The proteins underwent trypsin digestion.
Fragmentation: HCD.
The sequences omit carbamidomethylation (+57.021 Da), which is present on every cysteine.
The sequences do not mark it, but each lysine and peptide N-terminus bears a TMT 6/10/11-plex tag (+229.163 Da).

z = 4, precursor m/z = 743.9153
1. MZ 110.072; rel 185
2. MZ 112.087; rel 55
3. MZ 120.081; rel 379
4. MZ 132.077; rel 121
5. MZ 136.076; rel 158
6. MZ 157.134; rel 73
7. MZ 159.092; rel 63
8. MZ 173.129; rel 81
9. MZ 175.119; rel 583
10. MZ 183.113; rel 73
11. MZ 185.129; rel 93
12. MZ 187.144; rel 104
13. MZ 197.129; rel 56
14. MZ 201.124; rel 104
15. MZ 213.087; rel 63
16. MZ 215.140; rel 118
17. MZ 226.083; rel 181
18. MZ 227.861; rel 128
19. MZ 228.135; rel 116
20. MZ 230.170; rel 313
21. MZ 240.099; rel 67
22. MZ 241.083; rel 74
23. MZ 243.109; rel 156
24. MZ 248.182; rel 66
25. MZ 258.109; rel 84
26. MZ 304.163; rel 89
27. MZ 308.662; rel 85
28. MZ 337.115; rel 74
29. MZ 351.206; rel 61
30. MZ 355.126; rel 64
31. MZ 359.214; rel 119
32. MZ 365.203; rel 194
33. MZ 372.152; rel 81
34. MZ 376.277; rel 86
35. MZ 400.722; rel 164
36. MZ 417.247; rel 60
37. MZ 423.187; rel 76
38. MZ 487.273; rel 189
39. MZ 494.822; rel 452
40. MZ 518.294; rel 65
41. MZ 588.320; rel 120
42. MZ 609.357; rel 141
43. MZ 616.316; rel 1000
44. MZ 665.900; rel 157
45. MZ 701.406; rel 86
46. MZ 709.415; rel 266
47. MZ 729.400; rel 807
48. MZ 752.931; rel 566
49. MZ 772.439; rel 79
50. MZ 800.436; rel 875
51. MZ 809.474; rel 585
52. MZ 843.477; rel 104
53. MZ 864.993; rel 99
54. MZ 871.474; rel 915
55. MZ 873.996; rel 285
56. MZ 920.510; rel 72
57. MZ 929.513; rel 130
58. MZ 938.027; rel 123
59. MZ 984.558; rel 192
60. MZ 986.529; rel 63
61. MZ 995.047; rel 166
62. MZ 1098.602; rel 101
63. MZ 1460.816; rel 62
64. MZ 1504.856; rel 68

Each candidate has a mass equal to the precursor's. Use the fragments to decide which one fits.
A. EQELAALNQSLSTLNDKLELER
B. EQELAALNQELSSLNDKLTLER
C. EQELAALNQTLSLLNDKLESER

B, EQELAALNQELSSLNDKLTLER.

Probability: 99%
Assigned peaks: 112.087: imm(R-NH3), 157.134: internal-LA-CO, 173.129: internal-LS-CO, 175.119: y1, 183.113: internal-LS-H2O, 185.129: internal-LA, 187.144: internal-LT-CO, 197.129: internal-LT-H2O, 201.124: internal-LS, 215.140: internal-LT, 228.135: internal-LN, 230.170: whole tag, 240.099: internal-QE-H2O, 243.109: internal-NQ, 258.109: internal-QE, 304.163: y2, 359.214: b1, 372.152: internal-NQE, 417.247: y3, 487.273: b2, 494.822: y6 2+, 518.294: y4, 588.320: a3, 609.357: y8 2+, 616.316: b3, 665.900: y9 2+, 701.406: a4, 709.415: y10 2+, 729.400: b4, 752.931: y11 2+, 772.439: a5, 800.436: b5, 809.474: y12 2+, 843.477: a6, 864.993: y13-H2O 2+, 871.474: b6, 873.996: y13 2+, 929.513: y14-NH3 2+, 938.027: y14 2+, 984.558: b7, 986.529: y15-NH3 2+, 995.047: y15 2+, 1098.602: b8, 1504.856: y11